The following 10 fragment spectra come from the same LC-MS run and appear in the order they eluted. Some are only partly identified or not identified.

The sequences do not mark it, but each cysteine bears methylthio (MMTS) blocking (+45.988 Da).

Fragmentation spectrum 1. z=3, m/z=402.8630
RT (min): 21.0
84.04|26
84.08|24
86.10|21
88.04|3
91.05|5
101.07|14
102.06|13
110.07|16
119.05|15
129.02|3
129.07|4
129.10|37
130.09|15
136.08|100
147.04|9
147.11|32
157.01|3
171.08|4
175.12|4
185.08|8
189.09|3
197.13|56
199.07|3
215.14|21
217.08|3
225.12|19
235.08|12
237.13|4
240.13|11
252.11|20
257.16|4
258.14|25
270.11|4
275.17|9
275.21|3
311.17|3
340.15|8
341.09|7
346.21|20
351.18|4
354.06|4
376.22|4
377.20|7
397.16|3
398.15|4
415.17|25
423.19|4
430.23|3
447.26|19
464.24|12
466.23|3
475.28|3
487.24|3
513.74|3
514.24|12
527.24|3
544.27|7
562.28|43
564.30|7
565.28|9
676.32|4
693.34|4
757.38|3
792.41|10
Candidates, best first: unidentified

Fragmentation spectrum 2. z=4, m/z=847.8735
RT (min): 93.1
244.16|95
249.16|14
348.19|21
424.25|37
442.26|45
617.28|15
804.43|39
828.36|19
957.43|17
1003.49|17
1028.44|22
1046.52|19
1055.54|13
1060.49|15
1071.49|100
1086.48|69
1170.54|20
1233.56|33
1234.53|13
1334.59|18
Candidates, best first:
- NK[+114.0429]REDAEEFTFNDDTEYDNHSFQPTPK [low]
Fragment matches:
y2 244.16
y4 442.26
y7 804.43
y10 1170.54
b7 957.43
b8 1086.48
b9 1233.56
b9^2 617.28
b10 1334.59
y4-H2O 424.25

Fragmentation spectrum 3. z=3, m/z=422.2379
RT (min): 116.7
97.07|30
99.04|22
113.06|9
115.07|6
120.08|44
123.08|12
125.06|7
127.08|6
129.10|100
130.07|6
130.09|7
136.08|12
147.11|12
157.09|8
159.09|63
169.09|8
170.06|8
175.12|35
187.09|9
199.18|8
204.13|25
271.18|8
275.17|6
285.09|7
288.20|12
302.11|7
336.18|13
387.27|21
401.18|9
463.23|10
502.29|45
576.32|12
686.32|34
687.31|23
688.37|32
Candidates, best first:
- KYNGIWDVIR with an M+1 precursor [high]
Theoretical neutral mass: 1262.6772 Da
Protein: Mitochondrial fusion and transport protein UGO1 (UGO1, Q03327)
Residues: 451-460
Residues the ladder does not order: K1-G4
Fragment matches:
y1 175.12
y2 288.20
y3 387.27
y4 502.29
y5 688.37
b4 463.23
b5 576.32
y2-NH3 271.18
y5-NH3^2 336.18
WDV internal 401.18
imm. Y 136.08
imm. W 159.09

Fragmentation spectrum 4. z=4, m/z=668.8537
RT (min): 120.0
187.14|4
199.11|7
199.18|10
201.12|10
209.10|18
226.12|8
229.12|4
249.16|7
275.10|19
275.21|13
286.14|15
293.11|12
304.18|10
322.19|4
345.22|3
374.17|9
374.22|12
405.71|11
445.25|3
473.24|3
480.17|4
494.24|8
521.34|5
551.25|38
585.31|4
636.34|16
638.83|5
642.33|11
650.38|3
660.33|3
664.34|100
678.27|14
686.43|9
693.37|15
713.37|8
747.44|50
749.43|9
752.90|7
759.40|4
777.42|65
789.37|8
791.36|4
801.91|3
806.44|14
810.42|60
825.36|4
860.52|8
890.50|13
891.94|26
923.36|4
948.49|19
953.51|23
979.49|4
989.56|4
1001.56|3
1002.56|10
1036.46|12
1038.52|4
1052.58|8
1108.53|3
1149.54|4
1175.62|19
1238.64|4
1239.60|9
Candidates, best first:
- HALGN[+0.9840]GIILYDSNKGEELPEFVKK [high]
Theoretical neutral mass: 2671.3857 Da
Protein: Vitamin H transporter (VHT1, P53241)
Residues: 555-578
Residues the ladder does not order: H1-A2, G4-N5, S12-K14, G15-E16, F21-V22
Fragment matches:
y2 275.21
y4 521.34
y5 650.38
y6 747.44
y6^2 374.22
y7 860.52
y8 989.56
y10 1175.62
y13^2 752.90
y14^2 810.42
y15^2 891.94
y16^2 948.49
b2 209.10
b3 322.19
b5 494.24
b6 551.25
b7 664.34
b8 777.42
b9 890.50
y14-NH3^2 801.91
b3-H2O 304.18
a7 636.34
a8 749.43
LGN[+0.9840] internal 286.14
PEF internal 374.17
PEFV internal 473.24
YDSN internal 480.17

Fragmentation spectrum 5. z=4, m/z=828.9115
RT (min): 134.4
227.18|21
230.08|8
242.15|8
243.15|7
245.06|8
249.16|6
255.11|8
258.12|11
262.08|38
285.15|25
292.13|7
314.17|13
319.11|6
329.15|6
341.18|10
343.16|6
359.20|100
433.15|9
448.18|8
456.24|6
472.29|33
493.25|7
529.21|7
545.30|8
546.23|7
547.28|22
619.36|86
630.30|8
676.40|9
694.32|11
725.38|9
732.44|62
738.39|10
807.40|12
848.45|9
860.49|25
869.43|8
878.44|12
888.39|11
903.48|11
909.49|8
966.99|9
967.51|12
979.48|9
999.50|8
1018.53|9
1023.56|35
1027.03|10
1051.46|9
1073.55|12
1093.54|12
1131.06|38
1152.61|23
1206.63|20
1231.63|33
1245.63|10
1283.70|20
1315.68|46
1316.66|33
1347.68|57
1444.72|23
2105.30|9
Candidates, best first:
- NM[+15.9949]GNLLQDPKN[+0.9840]GDLVNKEYEYQIFIPSR [moderate]
- NM[+15.9949]GNLLQDPKNGDLVN[+0.9840]KEYEYQIFIPSR [very low]
Protein: Arrestin-related trafficking adapter 3 (ALY2, P47029)
Residues: 448-475
Fragment matches (best match):
y3 359.20
y4 472.29
y5 619.36
y6 732.44
y7 860.49
y8 1023.56
y9 1152.61
y10 1315.68
y11 1444.72
y18^2 1093.54
b2 262.08
b3 319.11
b4 433.15
b5 546.23
y17-H2O^2 1027.03
b2-NH3 245.06
b3-CH4SO 255.11
b5-NH3 529.21
LL internal 227.18
LQ internal 242.15
NK internal 243.15
GNL internal 285.15
YQ internal 292.13
DPK internal 341.18

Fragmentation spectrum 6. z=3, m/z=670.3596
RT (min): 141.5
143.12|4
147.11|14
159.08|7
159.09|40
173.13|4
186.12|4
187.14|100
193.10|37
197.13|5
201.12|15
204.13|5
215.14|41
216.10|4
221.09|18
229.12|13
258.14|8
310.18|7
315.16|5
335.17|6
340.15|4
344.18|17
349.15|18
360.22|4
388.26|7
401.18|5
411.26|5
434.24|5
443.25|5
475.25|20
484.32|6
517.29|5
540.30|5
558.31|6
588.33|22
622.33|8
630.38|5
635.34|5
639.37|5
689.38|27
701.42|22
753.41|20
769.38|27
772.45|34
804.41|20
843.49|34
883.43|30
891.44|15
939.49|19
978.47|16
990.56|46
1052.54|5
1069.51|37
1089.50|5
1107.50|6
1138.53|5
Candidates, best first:
- GENLWVRHSTGALIN[+0.9840]VGGK [high]
Theoretical neutral mass: 2008.0490 Da
Protein: 5-oxoprolinase (OXP1, P28273)
Residues: 1242-1260
Residues the ladder does not order: G1-G11, V16-G17
Fragment matches:
y1 147.11
y2 204.13
y4 360.22
y5 475.25
y6 588.33
y7 701.42
y8 772.45
y2-H2O 186.12
a2 159.08
imm. W 159.09

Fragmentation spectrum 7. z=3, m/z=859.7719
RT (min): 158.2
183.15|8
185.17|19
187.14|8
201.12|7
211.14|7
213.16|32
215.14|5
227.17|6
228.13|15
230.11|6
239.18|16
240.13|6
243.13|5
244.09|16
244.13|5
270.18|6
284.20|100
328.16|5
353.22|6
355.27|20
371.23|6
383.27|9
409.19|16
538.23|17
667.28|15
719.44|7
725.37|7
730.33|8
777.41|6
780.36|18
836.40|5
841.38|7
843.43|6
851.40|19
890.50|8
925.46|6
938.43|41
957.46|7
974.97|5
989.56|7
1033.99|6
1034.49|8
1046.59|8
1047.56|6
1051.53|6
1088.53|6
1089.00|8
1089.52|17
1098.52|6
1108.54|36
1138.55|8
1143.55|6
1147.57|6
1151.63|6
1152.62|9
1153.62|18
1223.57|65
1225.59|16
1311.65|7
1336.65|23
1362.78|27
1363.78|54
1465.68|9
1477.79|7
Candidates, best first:
- LGLVQTQNEKELN[+0.9840]GISALEECLK with an M+1 precursor [high]
Theoretical neutral mass: 2575.2873 Da
Protein: Peroxisomal targeting signal receptor (PEX5, P35056)
Residues: 353-375
Residues the ladder does not order: L1-L3, Q5-K10, G14-I15, C21-K23
Fragment matches:
y3 409.19
y4 538.23
y5 667.28
y6 780.36
y7 851.40
y8 938.43
y10 1108.54
y11 1223.57
y12 1336.65
y13 1465.68
b3 284.20
b4 383.27
y9-NH3 1034.49
y19-H2O^2 1088.53
y19-NH3^2 1089.00
y20-NH3^2 1138.55
a4 355.27
LV-CO internal 185.17
IS internal 201.12
LV internal 213.16
EL-CO internal 215.14
VQ internal 228.13
QT internal 230.11
EL internal 243.13
NE internal 244.09
GLV internal 270.18

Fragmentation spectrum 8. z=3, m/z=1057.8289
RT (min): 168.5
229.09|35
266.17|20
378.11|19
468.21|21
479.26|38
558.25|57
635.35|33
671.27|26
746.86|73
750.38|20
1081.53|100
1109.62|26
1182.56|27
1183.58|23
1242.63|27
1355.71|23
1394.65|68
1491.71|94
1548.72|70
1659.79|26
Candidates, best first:
- SENNIFIWDCLIQGPPDTPYADGVFNAK with an M+1 precursor [high]
Theoretical neutral mass: 3169.4525 Da
Protein: Ubiquitin-conjugating enzyme E2 7 (UBC7, Q02159)
Residues: 30-57
Residues the ladder does not order: S1-I5, F6-Q13, P16-D17, P19-A21, G23-V24, F25-K28
Fragment matches:
y4 479.26
y6 635.35
y7 750.38
y10 1081.53
y11 1182.56
y13 1394.65
y14 1491.71
y15 1548.72
b5 558.25
y16-NH3 1659.79
NN internal 229.09
DCL internal 378.11

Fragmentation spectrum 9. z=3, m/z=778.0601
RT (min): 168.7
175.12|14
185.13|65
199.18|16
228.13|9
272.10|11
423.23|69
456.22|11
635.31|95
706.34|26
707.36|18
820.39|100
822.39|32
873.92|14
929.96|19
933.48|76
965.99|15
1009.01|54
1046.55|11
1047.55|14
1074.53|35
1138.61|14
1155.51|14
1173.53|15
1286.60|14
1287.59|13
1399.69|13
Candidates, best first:
- AIMSALDNFSTLILNAPDFTR and a sodium ion in place of a proton (+21.982 Da), position not fixed by the fragments [high]
Protein: Uridine permease (FUI1, P38196)
Residues: 335-355
Fragment matches:
y1 175.12
y3 423.23
y5 635.31
y6 706.34
y7 820.39
y8 933.48
y9 1046.55
y16^2 929.96
y18^2 1009.01
y19^2 1074.53
b2 185.13
b11 1173.53
b12 1286.60
b13 1399.69
b5-H2O 456.22
b11-H2O 1155.51
LN internal 228.13

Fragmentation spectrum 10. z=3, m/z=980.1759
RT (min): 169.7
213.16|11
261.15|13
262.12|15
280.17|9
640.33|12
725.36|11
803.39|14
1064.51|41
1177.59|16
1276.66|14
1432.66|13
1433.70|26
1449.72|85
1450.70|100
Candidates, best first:
- VIPSIVQDYFNLVPLNFNNNDFLNK with an M+1 precursor [low]
Fragment matches:
y2 261.15
y12 1449.72
y12^2 725.36
b2 213.16
b11 1276.66
PSIVQD internal 640.33

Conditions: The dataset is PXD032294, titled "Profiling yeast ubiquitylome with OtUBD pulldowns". The sample analysed here came from Saccharomyces cerevisiae. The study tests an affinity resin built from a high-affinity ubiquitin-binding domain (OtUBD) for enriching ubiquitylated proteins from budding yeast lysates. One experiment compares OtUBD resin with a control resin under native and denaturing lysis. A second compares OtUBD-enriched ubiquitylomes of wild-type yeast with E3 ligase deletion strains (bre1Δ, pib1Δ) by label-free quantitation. Sample conditions: material: whole cell lysate, affinity pulldown eluate; medium: YPD; time: mid-exponential phase. The proteins underwent trypsin digestion. The peptides were measured on Q Exactive.